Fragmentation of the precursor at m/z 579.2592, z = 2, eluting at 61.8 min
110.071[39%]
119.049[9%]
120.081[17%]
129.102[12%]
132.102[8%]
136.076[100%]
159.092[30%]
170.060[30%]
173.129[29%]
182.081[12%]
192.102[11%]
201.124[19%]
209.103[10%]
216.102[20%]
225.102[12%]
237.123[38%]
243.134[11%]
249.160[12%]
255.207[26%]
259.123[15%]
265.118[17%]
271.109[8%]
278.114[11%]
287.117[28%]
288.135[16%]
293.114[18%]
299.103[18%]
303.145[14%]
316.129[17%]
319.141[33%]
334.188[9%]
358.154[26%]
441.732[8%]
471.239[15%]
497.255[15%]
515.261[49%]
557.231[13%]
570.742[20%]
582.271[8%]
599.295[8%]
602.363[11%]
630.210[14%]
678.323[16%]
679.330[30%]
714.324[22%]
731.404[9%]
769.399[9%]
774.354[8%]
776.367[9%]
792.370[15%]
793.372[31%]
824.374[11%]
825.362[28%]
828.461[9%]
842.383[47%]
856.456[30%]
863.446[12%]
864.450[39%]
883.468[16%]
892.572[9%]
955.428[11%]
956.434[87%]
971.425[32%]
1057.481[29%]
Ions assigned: 287.12 (y2) | 358.15 (y3) | 471.24 (y4) | 599.30 (y5) | 714.32 (y6) | 842.38 (y7) | 971.43 (y8) | 316.13 (b2) | 582.27 (y5-NH3) | 824.37 (y7-H2O) | 825.36 (y7-NH3) | 288.14 (a2) | 570.74 (parent-NH3++) | 110.07 (immonium H) | 159.09 (immonium W)
Matches: {"WEQDQIAHM": "99%"}
Precursor mass error: +5.8 ppm | Matched intensity: 26% | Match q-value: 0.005 | Protein: ATP-binding cassette sub-family F member 2 (ABCF2, Q9UG63) | Protein positions: 330-338 | Taxon: Homo sapiens
Another precursor seems to contribute: VTYNYPVHY (2+), giving 182.08 (y1) | 201.12 (b2) | 319.14 (y2) | 515.26 (y4) | 678.32 (y5) | 792.37 (y6) | 955.43 (y7)

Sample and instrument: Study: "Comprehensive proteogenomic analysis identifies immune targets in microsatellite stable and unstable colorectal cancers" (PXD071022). The biological source of the sample is Homo sapiens. Recorded for this sample: material: primary tumor tissue (large intestine); clinical group: colorectal adenocarcinoma; extract: HLA class I peptides (W6/32 immunoprecipitation). The experiment did not involve protease digestion of the sample. For these measurements the instrument was Orbitrap Ascend.